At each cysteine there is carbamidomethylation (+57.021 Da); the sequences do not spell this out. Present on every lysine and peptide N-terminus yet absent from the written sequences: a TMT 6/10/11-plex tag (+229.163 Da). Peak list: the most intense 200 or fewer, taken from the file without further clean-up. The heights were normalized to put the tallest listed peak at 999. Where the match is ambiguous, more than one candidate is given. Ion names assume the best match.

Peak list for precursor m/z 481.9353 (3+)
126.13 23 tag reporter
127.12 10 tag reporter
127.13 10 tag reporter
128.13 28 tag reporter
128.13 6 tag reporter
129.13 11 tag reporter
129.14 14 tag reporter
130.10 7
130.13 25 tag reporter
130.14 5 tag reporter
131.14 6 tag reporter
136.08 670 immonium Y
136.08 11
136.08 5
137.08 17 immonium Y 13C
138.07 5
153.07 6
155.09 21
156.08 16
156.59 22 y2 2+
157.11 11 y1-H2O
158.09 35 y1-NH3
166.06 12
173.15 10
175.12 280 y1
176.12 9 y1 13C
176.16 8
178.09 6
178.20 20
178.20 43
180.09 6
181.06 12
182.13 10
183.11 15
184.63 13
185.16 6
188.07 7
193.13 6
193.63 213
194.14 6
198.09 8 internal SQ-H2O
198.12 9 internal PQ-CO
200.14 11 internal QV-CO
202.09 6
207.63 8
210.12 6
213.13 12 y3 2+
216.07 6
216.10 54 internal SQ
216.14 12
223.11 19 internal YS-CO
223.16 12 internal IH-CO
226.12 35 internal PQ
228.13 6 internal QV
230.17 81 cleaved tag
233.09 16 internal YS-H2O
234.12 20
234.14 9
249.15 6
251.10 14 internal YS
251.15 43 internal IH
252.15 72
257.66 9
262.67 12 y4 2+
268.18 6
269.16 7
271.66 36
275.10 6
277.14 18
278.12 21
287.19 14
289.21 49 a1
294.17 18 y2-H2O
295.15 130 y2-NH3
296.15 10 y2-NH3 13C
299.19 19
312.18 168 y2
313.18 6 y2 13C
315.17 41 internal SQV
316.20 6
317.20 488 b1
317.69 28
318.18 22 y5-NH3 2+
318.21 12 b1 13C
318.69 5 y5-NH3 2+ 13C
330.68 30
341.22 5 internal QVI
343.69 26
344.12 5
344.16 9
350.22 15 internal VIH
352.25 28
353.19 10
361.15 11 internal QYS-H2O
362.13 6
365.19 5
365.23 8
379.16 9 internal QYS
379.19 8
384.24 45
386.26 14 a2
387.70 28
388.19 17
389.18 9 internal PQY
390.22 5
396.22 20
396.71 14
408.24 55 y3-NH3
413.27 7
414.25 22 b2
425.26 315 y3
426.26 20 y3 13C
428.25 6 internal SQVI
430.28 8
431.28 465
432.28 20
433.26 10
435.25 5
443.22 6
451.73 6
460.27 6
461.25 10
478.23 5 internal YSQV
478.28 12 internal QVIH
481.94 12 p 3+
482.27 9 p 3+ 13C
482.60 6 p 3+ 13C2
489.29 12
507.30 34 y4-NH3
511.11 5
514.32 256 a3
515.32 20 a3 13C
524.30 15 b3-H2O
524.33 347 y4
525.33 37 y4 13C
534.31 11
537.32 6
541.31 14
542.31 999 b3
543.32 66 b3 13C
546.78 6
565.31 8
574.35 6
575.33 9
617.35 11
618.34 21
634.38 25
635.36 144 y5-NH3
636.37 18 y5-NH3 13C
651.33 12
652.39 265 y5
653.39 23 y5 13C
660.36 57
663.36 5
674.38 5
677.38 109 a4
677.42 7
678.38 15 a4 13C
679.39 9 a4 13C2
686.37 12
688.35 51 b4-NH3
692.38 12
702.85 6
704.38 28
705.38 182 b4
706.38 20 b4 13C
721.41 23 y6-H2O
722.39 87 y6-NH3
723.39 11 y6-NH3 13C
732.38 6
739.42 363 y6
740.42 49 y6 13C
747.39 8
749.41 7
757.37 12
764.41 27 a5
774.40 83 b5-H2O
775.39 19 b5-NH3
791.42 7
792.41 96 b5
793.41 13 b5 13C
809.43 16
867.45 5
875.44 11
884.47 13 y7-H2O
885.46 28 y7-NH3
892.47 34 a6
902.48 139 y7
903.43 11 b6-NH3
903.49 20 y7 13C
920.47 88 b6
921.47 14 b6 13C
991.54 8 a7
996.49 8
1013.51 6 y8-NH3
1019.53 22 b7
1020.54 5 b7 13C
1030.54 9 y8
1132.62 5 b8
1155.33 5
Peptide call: SPQYSQVIHR, probability 0.99
Mods: only the fixed ones
Elemental formula: C61[13C]4H103N18[15N]O18
Theoretical neutral mass: 1442.7833 Da
Error: +0.5 ppm
Bonds covered: 9 of 9
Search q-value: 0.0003
Order not fixed by the main ion series: none

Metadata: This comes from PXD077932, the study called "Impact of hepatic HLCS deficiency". Origin (species): Mus musculus. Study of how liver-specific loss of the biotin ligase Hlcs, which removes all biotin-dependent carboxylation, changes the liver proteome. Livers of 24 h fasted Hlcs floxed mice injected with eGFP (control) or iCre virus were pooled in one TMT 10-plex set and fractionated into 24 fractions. The sample: run type: fraction series; material: liver; genotype: Hlcs floxed; time: 24 h fasted; tmt mix: eGFP-injected control and iCre-injected Hlcs liver knockout; fraction: 17. Enzymatic digestion was performed using trypsin. Acquired on Orbitrap Fusion Lumos with HCD.